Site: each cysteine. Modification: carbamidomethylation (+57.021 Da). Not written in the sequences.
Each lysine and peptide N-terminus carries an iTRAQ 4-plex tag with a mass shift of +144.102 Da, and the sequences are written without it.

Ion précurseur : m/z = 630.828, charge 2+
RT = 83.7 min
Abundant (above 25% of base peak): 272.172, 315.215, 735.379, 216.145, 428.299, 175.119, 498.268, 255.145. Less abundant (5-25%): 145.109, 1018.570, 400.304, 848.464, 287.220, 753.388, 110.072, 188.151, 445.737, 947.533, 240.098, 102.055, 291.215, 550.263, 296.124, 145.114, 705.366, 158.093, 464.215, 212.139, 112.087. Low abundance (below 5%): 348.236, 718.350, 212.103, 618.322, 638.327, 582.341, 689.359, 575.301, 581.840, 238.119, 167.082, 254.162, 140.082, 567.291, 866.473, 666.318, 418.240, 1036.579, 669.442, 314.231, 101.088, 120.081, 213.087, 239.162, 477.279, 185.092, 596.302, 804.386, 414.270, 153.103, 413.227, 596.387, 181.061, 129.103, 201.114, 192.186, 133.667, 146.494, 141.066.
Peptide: AVLPAS[Phospho]PEPR
Probability correct: 99%
Elemental formula: C50[13C]3H90N14[15N]O18P; Calculated mass: 1259.6397 Da; Intensity explained: 71%; Cleavages seen: 7 of 9; Organism: Mus musculus; Neutral mass: 1259.641 Da
Assigned peaks:
| m/z | ion |
|---|---|
| 102.055 | immonium E |
| 112.087 | immonium R-NH3 |
| 145.109 | whole tag |
| 158.093 | y1-NH3 |
| 175.119 | y1 |
| 188.151 | a1 |
| 216.145 | b1 |
| 254.162 | y2-H2O |
| 255.145 | y2-NH3 |
| 272.172 | y2 |
| 287.220 | a2 |
| 315.215 | b2 |
| 400.304 | a3 |
| 428.299 | b3 |
| 498.268 | y4 |
| 567.291 | y5-H3PO4 |
| 581.840 | prec-H3PO4^2+ |
| 582.341 | prec-H3PO4^2+ 13C |
| 596.387 | b5 |
| 638.327 | y6-H3PO4 |
| 735.379 | y7-H3PO4 |
| 848.464 | y8-H3PO4 |
| 947.533 | y9-H3PO4 |

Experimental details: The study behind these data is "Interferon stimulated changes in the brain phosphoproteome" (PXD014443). organism=Mus musculus. Experimental condition: material: primary astrocytes; extract: singly phosphorylated peptides; fraction: 2. Peptides were produced with trypsin as the protease. The data come from Q Exactive.